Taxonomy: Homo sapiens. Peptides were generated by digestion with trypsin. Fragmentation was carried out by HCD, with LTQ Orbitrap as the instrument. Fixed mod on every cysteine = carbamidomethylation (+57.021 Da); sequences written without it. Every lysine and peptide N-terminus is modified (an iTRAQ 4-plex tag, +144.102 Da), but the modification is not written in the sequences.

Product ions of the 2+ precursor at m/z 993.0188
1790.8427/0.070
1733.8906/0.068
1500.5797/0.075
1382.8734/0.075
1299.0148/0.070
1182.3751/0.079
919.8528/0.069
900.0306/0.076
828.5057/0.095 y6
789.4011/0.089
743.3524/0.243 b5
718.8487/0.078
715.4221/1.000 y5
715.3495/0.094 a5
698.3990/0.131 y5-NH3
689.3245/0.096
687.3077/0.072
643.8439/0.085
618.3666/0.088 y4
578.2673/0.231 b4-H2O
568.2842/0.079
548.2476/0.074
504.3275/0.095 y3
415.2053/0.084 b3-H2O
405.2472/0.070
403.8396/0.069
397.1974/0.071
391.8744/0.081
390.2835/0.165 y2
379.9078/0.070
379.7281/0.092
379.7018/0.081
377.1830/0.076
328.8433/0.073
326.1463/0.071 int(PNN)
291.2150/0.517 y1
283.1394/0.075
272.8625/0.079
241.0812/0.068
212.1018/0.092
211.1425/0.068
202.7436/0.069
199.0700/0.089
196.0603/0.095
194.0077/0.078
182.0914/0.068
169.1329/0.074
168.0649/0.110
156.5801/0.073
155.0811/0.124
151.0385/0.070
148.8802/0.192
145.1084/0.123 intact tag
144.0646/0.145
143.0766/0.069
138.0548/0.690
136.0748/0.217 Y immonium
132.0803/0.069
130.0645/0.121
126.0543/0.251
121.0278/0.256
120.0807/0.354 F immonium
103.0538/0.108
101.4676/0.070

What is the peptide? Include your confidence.
NSSYFVEWIPNNVK - very high

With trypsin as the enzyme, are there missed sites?
Count: 0.